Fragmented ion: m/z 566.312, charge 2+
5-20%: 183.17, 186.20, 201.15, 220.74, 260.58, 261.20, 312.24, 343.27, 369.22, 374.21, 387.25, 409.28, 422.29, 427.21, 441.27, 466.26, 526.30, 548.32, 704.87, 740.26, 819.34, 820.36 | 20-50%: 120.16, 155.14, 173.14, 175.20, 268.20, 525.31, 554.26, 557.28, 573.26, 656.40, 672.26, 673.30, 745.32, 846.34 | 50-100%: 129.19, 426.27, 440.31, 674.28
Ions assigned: {"y(1) +R": 175.20, "y(4) +PPG": 426.27, "y(5) +F": 573.26, "y(6) +T": 674.28, "y(7) +A": 745.32, "y(8) +T": 846.34, "b(2) +AT": 173.14, "b(4) +LT": 387.25, "b(2)-H2O": 155.14, "b(3)-H2O": 268.20, "b(4)-H2O": 369.22, "b(5)-H2O": 440.31, "parent-H2O++": 557.28, "imm F": 120.16, "y(4) M+1": 427.21, "b(5)-H2O M+1": 441.27}
Candidates, best first:
#1 ATLTATFPPGR (confident, 99%)
Formula: C51H82N14O15 | Theoretical neutral mass: 1130.6084 Da | Matched intensity: 56% | Bond coverage: 7 of 10 | Measured neutral mass: 1130.609 Da

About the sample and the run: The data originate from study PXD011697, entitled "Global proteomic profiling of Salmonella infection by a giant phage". The sample derives from Salmonella phage SPN3US. Protein cleavage by trypsin. The instrument in this experiment was Orbitrap Fusion Lumos. Expect fragment mass errors of up to 0.5 m/z.